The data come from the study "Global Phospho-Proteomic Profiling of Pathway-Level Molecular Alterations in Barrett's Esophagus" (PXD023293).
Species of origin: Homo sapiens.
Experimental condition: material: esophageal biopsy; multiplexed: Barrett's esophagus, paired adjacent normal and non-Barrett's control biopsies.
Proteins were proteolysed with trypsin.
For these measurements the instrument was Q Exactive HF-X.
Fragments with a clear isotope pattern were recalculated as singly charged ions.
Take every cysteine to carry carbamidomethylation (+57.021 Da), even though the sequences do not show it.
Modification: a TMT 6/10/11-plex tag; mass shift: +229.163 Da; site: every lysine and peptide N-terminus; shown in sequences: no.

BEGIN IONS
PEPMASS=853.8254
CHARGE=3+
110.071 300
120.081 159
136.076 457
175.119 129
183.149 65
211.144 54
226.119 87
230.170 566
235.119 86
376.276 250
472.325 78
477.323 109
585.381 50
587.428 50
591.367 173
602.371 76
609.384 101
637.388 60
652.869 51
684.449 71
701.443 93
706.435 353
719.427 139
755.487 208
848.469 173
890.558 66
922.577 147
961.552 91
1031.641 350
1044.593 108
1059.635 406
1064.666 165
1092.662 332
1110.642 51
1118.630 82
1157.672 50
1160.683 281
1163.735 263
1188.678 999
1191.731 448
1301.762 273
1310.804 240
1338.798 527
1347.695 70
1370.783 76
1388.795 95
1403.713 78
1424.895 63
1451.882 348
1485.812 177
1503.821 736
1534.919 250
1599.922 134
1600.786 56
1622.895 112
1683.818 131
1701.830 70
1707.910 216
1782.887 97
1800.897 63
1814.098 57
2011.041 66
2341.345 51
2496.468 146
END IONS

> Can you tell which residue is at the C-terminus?
K = lysine.

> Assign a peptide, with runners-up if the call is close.
FNKPFVFLM[Oxidation]IEQNTK (prob. 99%)

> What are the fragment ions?
376.276 y1 +K, 477.323 y2 +T, 591.367 y3 +N, 719.427 y4 +Q, 848.469 y5 +E, 961.552 y6 +I, 1092.662 b5, 1191.731 b6 +V, 1338.798 b7 +F, 1451.882 b8 +L, 1044.593 y7-CH4SO, 1157.672 y8-CH4SO, 1534.919 b9-CH4SO, 1064.666 a5, 1163.735 a6, 1310.804 a7, 120.081 immonium F, 230.170 intact tag

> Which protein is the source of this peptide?
Alpha-1-antitrypsin (SERPINA1, P01009), residues 390 to 404.

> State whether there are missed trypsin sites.
It has none.

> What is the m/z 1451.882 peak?
m/z 1451.882 represents b8, namely the first 8 residues (FNKPFVFL), charge 1+.

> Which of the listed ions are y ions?
y1, y2, y3, y4, y5 and y6.